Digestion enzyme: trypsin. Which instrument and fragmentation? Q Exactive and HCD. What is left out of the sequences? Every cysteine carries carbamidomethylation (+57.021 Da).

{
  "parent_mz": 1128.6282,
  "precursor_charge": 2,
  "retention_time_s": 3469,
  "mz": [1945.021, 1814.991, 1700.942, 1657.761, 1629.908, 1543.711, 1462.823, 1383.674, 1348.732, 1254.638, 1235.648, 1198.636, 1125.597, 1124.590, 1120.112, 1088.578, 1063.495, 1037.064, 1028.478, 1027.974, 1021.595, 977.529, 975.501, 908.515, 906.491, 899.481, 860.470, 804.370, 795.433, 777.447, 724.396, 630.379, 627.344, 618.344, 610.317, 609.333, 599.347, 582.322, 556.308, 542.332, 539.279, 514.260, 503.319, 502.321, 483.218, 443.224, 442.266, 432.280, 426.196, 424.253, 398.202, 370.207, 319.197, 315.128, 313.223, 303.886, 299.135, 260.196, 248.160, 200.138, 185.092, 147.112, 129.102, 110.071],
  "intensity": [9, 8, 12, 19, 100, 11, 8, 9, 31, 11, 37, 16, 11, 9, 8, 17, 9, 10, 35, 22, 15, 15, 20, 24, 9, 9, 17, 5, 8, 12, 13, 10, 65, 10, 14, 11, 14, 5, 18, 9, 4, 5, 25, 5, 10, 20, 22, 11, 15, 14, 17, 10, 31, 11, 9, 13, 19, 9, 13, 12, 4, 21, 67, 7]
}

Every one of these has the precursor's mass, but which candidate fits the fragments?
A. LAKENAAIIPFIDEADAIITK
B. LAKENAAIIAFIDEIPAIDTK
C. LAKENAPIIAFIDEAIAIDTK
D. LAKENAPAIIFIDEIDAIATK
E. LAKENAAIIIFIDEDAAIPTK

D

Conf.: near certain, 99%
Peak labels: 129.102 is y1-H2O, 147.112 is y1, 200.138 is AK internal, 248.160 is y2, 313.223 is b3, 315.128 is ENA internal, 319.197 is y3, 424.253 is b4-H2O, 432.280 is y4, 442.266 is b4, 443.224 is AKEN internal, 503.319 is y5, 539.279 is b5-NH3, 542.332 is PAIIF internal, 556.308 is b5, 599.347 is a6, 609.333 is b6-H2O, 610.317 is b6-NH3, 618.344 is y6, 627.344 is b6, 724.396 is b7, 795.433 is b8, 860.470 is y8, 899.481 is y17-NH3++, 908.515 is b9, 975.501 is y9, 1021.595 is b10, 1088.578 is y10, 1120.112 is prec-NH3++, 1235.648 is y11, 1348.732 is y12, 1629.908 is y15, 1700.942 is y16, 1814.991 is y17